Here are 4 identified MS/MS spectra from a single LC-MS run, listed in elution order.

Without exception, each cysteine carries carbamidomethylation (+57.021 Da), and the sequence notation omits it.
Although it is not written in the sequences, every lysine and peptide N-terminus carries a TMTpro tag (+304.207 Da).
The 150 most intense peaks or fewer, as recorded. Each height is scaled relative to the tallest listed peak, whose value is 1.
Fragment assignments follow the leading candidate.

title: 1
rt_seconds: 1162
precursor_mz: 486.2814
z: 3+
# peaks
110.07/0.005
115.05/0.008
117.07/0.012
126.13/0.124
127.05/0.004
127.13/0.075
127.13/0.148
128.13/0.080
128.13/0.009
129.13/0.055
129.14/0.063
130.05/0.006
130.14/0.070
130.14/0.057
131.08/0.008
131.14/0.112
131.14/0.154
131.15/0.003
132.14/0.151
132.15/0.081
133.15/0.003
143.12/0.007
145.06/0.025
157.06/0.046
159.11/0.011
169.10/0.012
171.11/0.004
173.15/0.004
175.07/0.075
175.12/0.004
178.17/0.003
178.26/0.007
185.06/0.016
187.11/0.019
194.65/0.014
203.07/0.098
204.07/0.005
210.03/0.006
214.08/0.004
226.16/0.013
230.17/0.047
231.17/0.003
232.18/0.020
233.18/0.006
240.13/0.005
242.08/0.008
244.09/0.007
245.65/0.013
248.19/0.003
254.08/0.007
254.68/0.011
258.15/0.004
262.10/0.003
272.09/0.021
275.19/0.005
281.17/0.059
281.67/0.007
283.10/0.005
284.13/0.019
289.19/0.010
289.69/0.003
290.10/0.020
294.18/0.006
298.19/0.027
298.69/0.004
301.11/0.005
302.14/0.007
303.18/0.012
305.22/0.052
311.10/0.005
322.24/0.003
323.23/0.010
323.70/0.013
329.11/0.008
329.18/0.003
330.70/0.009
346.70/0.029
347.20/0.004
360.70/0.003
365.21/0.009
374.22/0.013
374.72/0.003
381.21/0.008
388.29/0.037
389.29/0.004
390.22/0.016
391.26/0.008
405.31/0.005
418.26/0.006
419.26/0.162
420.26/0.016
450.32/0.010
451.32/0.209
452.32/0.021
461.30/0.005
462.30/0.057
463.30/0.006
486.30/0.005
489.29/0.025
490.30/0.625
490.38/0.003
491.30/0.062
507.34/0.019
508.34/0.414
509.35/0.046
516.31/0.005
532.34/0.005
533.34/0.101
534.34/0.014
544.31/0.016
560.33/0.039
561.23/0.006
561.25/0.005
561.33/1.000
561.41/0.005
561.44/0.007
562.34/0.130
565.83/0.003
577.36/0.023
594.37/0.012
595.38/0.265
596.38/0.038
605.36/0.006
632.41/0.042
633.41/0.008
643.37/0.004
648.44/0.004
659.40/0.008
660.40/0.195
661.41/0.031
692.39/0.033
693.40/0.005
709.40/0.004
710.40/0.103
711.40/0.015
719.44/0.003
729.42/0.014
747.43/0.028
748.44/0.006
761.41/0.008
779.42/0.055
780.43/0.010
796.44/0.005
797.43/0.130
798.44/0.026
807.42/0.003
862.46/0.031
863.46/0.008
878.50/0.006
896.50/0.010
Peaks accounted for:
| m/z | ion |
|---|---|
| 117.07 | int. SG-CO |
| 126.13 | reporter ion |
| 127.05 | int. SG-H2O |
| 127.13 | reporter ion |
| 127.13 | reporter ion |
| 128.13 | reporter ion |
| 128.13 | reporter ion |
| 129.13 | reporter ion |
| 129.14 | reporter ion |
| 130.14 | reporter ion |
| 130.14 | reporter ion |
| 131.14 | reporter ion |
| 131.14 | reporter ion |
| 131.15 | reporter ion |
| 132.14 | reporter ion |
| 132.15 | reporter ion |
| 133.15 | reporter ion |
| 143.12 | int. AV-CO |
| 145.06 | int. SG |
| 159.11 | int. VS-CO |
| 169.10 | int. VS-H2O |
| 171.11 | int. AV |
| 175.07 | int. SD-CO |
| 185.06 | int. SD-H2O |
| 187.11 | int. VS |
| 203.07 | int. SD |
| 204.07 | int. SD iso1 |
| 226.16 | y(1)^2 |
| 240.13 | int. AVS-H2O |
| 254.68 | y(2)^2 |
| 258.15 | int. AVS |
| 272.09 | int. SDS-H2O |
| 284.13 | int. VSD-H2O |
| 289.19 | y(3)-H2O^2 |
| 289.69 | y(3)-H2O^2 iso1 |
| 290.10 | int. SDS |
| 298.19 | y(3)^2 |
| 298.69 | y(3)^2 iso1 |
| 302.14 | int. VSD |
| 305.22 | intact tag |
| 329.18 | int. AAVS |
| 346.70 | y(4)-H2O^2 |
| 347.20 | y(4)-H2O^2 iso1 |
| 390.22 | y(5)-H2O^2 |
| 391.26 | a(1) |
| 419.26 | b(1) |
| 420.26 | b(1) iso1 |
| 451.32 | y(1) |
| 452.32 | y(1) iso1 |
| 462.30 | a(2) |
| 463.30 | a(2) iso1 |
| 490.30 | b(2) |
| 491.30 | b(2) iso1 |
| 508.34 | y(2) |
| 509.35 | y(2) iso1 |
| 533.34 | a(3) |
| 534.34 | a(3) iso1 |
| 544.31 | b(3)-NH3 |
| 561.33 | b(3) |
| 562.34 | b(3) iso1 |
| 577.36 | y(3)-H2O |
| 595.38 | y(3) |
| 596.38 | y(3) iso1 |
| 632.41 | a(4) |
| 633.41 | a(4) iso1 |
| 643.37 | b(4)-NH3 |
| 660.40 | b(4) |
| 661.41 | b(4) iso1 |
| 692.39 | y(4)-H2O |
| 693.40 | y(4)-H2O iso1 |
| 710.40 | y(4) |
| 711.40 | y(4) iso1 |
| 719.44 | a(5) |
| 729.42 | b(5)-H2O |
| 747.43 | b(5) |
| 748.44 | b(5) iso1 |
| 779.42 | y(5)-H2O |
| 780.43 | y(5)-H2O iso1 |
| 797.43 | y(5) |
| 798.44 | y(5) iso1 |
| 862.46 | b(6) |
| 863.46 | b(6) iso1 |
| 878.50 | y(6)-H2O |
| 896.50 | y(6) |
Putative peptide: NAAVSDSGK (confident, 99%)
Modified residues: only the fixed ones
Mass error: +3.1 ppm
Matched intensity: 90%
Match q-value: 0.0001
Observed mass: 1455.822 Da
Order taken from the database: none

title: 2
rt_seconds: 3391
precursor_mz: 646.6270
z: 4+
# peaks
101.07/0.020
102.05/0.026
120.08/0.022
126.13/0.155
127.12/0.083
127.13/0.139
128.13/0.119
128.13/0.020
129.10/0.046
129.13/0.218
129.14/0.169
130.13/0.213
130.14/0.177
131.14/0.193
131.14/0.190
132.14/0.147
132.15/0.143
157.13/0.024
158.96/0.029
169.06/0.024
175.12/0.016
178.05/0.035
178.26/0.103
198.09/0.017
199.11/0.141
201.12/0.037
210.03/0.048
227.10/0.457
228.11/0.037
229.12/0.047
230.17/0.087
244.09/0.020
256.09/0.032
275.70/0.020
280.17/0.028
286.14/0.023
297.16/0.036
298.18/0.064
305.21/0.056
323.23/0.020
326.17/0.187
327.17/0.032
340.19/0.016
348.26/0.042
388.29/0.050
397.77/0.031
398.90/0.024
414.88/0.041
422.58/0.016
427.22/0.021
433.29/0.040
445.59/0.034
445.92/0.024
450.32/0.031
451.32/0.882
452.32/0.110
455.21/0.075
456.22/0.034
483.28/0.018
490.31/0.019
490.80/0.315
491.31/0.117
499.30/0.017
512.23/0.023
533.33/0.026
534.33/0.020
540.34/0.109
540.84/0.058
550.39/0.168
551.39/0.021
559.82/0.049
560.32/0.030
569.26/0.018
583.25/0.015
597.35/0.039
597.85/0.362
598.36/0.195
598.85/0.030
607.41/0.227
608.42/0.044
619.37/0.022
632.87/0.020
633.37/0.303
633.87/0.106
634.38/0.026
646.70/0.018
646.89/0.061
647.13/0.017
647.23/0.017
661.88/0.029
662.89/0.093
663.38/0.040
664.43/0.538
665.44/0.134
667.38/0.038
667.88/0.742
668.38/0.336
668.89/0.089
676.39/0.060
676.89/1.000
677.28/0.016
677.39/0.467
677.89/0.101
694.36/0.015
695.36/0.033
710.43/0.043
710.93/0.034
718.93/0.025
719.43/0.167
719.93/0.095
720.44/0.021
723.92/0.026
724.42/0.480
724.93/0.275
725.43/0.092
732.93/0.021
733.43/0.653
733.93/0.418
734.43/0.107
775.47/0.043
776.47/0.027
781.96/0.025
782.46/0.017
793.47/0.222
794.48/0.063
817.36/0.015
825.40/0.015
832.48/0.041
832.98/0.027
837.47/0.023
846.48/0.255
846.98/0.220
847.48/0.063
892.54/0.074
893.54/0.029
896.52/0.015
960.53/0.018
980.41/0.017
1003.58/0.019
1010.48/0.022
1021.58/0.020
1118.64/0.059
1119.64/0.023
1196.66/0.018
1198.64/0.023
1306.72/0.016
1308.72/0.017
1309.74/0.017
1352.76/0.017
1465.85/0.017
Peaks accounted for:
| m/z | ion |
|---|---|
| 102.05 | imm E |
| 126.13 | reporter ion |
| 127.12 | reporter ion |
| 127.13 | reporter ion |
| 128.13 | reporter ion |
| 128.13 | reporter ion |
| 129.13 | reporter ion |
| 129.14 | reporter ion |
| 130.13 | reporter ion |
| 130.14 | reporter ion |
| 131.14 | reporter ion |
| 131.14 | reporter ion |
| 132.14 | reporter ion |
| 132.15 | reporter ion |
| 199.11 | int. PE-CO |
| 201.12 | int. SL |
| 227.10 | int. PE |
| 228.11 | int. PE iso1 |
| 229.12 | int. EV |
| 244.09 | int. EGG |
| 275.70 | y(2)^2 |
| 280.17 | int. SLP-H2O |
| 286.14 | int. ADV |
| 298.18 | int. SLP |
| 305.21 | intact tag |
| 326.17 | int. PEV |
| 327.17 | int. PEV iso1 |
| 340.19 | int. LPE |
| 397.77 | b(2)^2 |
| 427.22 | int. SLPE |
| 433.29 | b(3)^2 |
| 451.32 | y(1) |
| 452.32 | y(1) iso1 |
| 455.21 | int. PEVE |
| 456.22 | int. PEVE iso1 |
| 490.80 | b(4)^2 |
| 491.31 | b(4)^2 iso1 |
| 512.23 | int. PEVEG |
| 540.34 | b(5)^2 |
| 540.84 | b(5)^2 iso1 |
| 550.39 | y(2) |
| 551.39 | y(2) iso1 |
| 559.82 | y(8)^2 |
| 560.32 | y(8)^2 iso1 |
| 569.26 | int. PEVEGG |
| 597.85 | b(6)^2 |
| 598.36 | b(6)^2 iso1 |
| 598.85 | b(6)^2 iso2 |
| 607.41 | y(3) |
| 608.42 | y(3) iso1 |
| 619.37 | int. KAD |
| 633.37 | b(7)^2 |
| 633.87 | b(7)^2 iso1 |
| 634.38 | b(7)^2 iso2 |
| 664.43 | y(4) |
| 665.44 | y(4) iso1 |
| 667.88 | b(8)-H2O^2 |
| 668.38 | b(8)-H2O^2 iso1 |
| 668.89 | b(8)-H2O^2 iso2 |
| 676.89 | b(8)^2 |
| 677.39 | b(8)^2 iso1 |
| 677.89 | b(8)^2 iso2 |
| 724.42 | b(9)-H2O^2 |
| 724.93 | b(9)-H2O^2 iso1 |
| 725.43 | b(9)-H2O^2 iso2 |
| 733.43 | b(9)^2 |
| 733.93 | b(9)^2 iso1 |
| 734.43 | b(9)^2 iso2 |
| 775.47 | y(5)-H2O |
| 776.47 | y(5)-H2O iso1 |
| 781.96 | b(10)^2 |
| 782.46 | b(10)^2 iso1 |
| 793.47 | y(5) |
| 794.48 | y(5) iso1 |
| 837.47 | b(11)-H2O^2 |
| 846.48 | b(11)^2 |
| 846.98 | b(11)^2 iso1 |
| 847.48 | b(11)^2 iso2 |
| 892.54 | y(6) |
| 893.54 | y(6) iso1 |
| 960.53 | b(13)^2 |
| 1003.58 | y(7)-H2O |
| 1021.58 | y(7) |
| 1118.64 | y(8) |
| 1119.64 | y(8) iso1 |
| 1352.76 | b(8) |
| 1465.85 | b(9) |
Putative peptide: GKADVDASLPEVEGGVK (confident, 99%)
Modified residues: only the fixed ones
Mass error: +2.0 ppm
Matched intensity: 86%
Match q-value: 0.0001
Observed mass: 2582.479 Da
Order taken from the database: G1-K2

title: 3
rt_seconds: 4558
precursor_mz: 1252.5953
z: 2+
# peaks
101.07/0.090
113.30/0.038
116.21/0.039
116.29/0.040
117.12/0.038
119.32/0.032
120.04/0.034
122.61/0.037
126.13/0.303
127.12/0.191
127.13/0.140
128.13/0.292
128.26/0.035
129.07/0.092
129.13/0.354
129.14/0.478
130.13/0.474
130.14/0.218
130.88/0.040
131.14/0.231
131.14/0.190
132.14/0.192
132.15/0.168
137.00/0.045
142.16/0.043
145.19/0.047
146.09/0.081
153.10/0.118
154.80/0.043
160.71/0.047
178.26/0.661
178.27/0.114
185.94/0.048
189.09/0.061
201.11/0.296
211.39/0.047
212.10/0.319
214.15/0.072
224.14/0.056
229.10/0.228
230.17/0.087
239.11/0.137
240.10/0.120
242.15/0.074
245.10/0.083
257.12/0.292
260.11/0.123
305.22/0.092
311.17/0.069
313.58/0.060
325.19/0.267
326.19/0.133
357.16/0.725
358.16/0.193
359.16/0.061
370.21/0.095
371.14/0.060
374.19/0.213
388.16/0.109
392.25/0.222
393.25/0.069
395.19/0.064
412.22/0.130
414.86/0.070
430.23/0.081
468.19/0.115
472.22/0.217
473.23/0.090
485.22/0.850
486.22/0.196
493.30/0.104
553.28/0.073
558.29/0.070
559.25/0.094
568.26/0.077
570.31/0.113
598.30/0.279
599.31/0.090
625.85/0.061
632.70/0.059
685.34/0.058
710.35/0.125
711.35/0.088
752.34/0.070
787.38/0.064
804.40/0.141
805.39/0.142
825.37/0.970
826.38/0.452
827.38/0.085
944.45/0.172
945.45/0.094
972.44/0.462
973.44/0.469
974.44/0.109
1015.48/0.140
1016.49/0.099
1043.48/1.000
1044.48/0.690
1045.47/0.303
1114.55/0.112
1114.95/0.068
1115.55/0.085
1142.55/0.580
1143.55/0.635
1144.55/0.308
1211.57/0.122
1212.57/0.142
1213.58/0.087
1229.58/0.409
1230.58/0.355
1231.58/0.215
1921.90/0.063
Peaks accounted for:
| m/z | ion |
|---|---|
| 101.07 | imm Q |
| 126.13 | reporter ion |
| 127.12 | reporter ion |
| 127.13 | reporter ion |
| 128.13 | reporter ion |
| 129.13 | reporter ion |
| 129.14 | reporter ion |
| 130.13 | reporter ion |
| 130.14 | reporter ion |
| 131.14 | reporter ion |
| 131.14 | reporter ion |
| 132.14 | reporter ion |
| 132.15 | reporter ion |
| 189.09 | y(2)-H2O |
| 305.22 | intact tag |
| 325.19 | int. PNL |
| 326.19 | int. PNL iso1 |
| 357.16 | int. PMQ |
| 358.16 | int. PMQ iso1 |
| 370.21 | int. QQI |
| 388.16 | int. MQQ |
| 392.25 | b(1) |
| 393.25 | b(1) iso1 |
| 412.22 | int. SPNL |
| 430.23 | y(4)-H2O |
| 472.22 | int. PNLM(ox) |
| 473.23 | int. PNLM(ox) iso1 |
| 485.22 | int. PMQQ |
| 486.22 | int. PMQQ iso1 |
| 493.30 | b(2) |
| 558.29 | y(5)-H2O |
| 598.30 | int. PMQQI |
| 599.31 | int. PMQQI iso1 |
| 710.35 | b(4) |
| 711.35 | b(4) iso1 |
| 804.40 | y(7) |
| 805.39 | y(7) iso1 |
| 825.37 | b(5) |
| 826.38 | b(5) iso1 |
| 827.38 | b(5) iso2 |
| 944.45 | a(6) |
| 945.45 | a(6) iso1 |
| 972.44 | b(6) |
| 973.44 | b(6) iso1 |
| 974.44 | b(6) iso2 |
| 1015.48 | a(7) |
| 1016.49 | a(7) iso1 |
| 1043.48 | b(7) |
| 1044.48 | b(7) iso1 |
| 1114.55 | a(8) |
| 1115.55 | a(8) iso1 |
| 1142.55 | b(8) |
| 1143.55 | b(8) iso1 |
| 1144.55 | b(8) iso2 |
| 1211.57 | b(9)-H2O |
| 1212.57 | b(9)-H2O iso1 |
| 1213.58 | b(9)-H2O iso2 |
| 1229.58 | b(9) |
| 1230.58 | b(9) iso1 |
| 1231.58 | b(9) iso2 |
Putative peptide: STGCDFAVSPNLM(ox)PMQQIST (probable, 90%)
Modified residues: oxidation on M13
Mass error: +1.7 ppm
Matched intensity: 74%
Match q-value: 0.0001
Observed mass: 2503.176 Da
Order taken from the database: G3-C4, P10-M13, P14-T20

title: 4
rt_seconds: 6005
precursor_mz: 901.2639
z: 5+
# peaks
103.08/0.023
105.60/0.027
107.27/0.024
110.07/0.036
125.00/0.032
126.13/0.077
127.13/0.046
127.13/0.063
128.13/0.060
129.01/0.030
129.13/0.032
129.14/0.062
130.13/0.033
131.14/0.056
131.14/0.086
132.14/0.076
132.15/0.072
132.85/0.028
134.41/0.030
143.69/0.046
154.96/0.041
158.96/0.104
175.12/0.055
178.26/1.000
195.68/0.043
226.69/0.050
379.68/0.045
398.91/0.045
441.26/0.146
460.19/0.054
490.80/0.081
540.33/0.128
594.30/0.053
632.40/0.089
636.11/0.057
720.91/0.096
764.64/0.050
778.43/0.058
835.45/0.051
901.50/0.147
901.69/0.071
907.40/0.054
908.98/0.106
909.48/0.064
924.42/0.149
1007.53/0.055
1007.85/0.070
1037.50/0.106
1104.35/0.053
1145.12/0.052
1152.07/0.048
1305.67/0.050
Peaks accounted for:
| m/z | ion |
|---|---|
| 110.07 | imm H |
| 126.13 | reporter ion |
| 127.13 | reporter ion |
| 127.13 | reporter ion |
| 128.13 | reporter ion |
| 129.13 | reporter ion |
| 129.14 | reporter ion |
| 130.13 | reporter ion |
| 131.14 | reporter ion |
| 131.14 | reporter ion |
| 132.14 | reporter ion |
| 132.15 | reporter ion |
| 175.12 | y(1) |
| 441.26 | b(6)^2 |
| 460.19 | int. PM(ox)SQ |
| 490.80 | b(7)^2 |
| 540.33 | b(8)^2 |
| 594.30 | y(5) |
| 720.91 | b(11)^2 |
| 778.43 | b(12)^2 |
| 835.45 | b(13)^2 |
| 908.98 | b(14)^2 |
| 909.48 | b(14)^2 iso1 |
| 924.42 | y(8) |
| 1037.50 | y(9) |
Putative peptide: AALPSHVVTM(ox)LDNFPTNLHPM(ox)SQLSAAITALNSESNFAR (probable, 90%)
Modified residues: oxidation on M10 and oxidation on M21
Mass error: +3.0 ppm
Matched intensity: 44%
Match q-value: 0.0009
Observed mass: 4501.283 Da
Order taken from the database: A1-H6, T9-L11, P15-A30, N32-E34, S35-A38

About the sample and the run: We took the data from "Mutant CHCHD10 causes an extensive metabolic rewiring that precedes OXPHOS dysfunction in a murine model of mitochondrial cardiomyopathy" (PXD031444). The sample was sourced from Mus musculus. The study asks how mutant CHCHD10 drives metabolic rewiring and the mitochondrial integrated stress response in the heart before bioenergetic failure. Heart tissue from CHCHD10 knock-in mutant mice and wild-type controls was profiled by proteomics. The sample: material: heart. Proteolysis: trypsin. Recorded with HCD fragmentation (instrument: Orbitrap Fusion Lumos).